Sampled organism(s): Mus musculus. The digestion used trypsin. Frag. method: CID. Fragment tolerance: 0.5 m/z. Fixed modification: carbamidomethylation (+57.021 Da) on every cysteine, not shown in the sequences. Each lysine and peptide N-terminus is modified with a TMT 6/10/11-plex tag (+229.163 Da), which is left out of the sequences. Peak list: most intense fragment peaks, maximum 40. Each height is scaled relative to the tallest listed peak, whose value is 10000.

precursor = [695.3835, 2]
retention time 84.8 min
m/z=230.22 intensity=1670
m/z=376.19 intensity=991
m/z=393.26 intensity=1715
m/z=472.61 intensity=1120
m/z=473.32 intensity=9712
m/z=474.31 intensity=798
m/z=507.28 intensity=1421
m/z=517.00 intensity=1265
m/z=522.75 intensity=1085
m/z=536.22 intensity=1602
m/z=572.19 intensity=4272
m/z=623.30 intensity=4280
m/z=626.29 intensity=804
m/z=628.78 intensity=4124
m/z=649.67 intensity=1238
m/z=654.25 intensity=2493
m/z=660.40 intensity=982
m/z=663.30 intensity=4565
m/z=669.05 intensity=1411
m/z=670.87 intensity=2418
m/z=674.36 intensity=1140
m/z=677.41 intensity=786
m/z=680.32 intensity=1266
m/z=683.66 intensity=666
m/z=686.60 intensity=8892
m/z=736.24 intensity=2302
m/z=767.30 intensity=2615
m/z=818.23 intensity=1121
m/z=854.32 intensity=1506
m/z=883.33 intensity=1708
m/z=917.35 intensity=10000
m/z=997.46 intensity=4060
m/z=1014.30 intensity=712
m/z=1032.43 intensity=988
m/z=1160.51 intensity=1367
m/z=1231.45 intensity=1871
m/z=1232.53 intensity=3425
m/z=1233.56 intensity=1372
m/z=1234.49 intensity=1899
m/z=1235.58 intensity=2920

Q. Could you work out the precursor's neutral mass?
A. Using (m/z − 1.00728) × 2, the mass is 1388.752 Da.

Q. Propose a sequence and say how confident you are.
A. YNFLSCK
Match confidence: 99%

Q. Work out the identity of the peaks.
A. 376.19 is y1, 393.26 is b1, 507.28 is b2, 536.22 is y2, 623.30 is y3, 626.29 is a3, 654.25 is b3, 686.60 is parent-H2O^2, 736.24 is y4, 767.30 is b4, 854.32 is b5, 883.33 is y5, 997.46 is y6, 1014.30 is b6

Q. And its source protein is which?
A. Palmitoyl thioesterase CPT1C (Cpt1c, Q8BGD5), residues 779 to 785.

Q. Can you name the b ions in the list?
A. b1, b2, b3, b4, b5 and b6.

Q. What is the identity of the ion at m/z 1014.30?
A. The peak at m/z 1014.30 comes from b6, that is, the first 6 residues (YNFLSC), charge 1+.